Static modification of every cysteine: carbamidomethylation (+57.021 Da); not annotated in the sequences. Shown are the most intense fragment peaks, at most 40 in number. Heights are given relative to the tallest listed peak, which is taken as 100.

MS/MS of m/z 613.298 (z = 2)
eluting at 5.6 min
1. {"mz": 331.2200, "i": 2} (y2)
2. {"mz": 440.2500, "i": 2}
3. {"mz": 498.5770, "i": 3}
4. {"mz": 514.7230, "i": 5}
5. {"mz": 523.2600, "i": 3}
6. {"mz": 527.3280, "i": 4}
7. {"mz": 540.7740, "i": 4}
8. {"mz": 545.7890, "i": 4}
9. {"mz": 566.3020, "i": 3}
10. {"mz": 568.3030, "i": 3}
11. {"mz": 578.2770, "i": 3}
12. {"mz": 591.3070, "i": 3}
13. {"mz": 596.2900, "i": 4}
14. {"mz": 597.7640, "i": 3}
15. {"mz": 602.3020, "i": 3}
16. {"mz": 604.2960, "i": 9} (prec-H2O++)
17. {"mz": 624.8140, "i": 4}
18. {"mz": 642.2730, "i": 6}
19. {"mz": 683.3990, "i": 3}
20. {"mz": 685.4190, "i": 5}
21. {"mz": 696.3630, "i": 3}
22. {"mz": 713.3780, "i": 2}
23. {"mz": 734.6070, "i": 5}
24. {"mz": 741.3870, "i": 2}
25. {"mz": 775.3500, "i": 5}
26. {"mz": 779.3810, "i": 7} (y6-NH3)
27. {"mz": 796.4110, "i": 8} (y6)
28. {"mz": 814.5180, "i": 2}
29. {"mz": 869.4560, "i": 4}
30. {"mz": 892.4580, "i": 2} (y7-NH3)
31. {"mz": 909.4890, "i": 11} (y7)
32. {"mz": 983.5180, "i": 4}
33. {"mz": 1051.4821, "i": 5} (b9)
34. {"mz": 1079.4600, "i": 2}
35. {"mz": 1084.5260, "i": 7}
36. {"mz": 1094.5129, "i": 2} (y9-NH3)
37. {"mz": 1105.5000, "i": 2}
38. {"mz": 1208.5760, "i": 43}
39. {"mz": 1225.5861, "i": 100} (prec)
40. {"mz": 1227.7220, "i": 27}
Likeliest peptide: NSDISQSYRR
Match confidence: high
Molecular formula: C49H80N18O19 | Monoisotopic mass: 1224.5847 Da | Share of listed intensity explained: 46% | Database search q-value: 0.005 | Protein's organism: Mus musculus | Measured neutral mass: 1224.581 Da

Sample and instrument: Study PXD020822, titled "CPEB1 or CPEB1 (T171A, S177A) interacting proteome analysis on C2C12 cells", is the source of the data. organism=Mus musculus. Recorded for this sample: strain: C2C12; material: myoblast cells; treatment: mVenus antibody immunoprecipitation; time: 48 hours after transfection; medium: DMEM with 10% fetal bovine serum. Peptides were produced with trypsin as the protease. Acquisition was done on timsTOF Pro.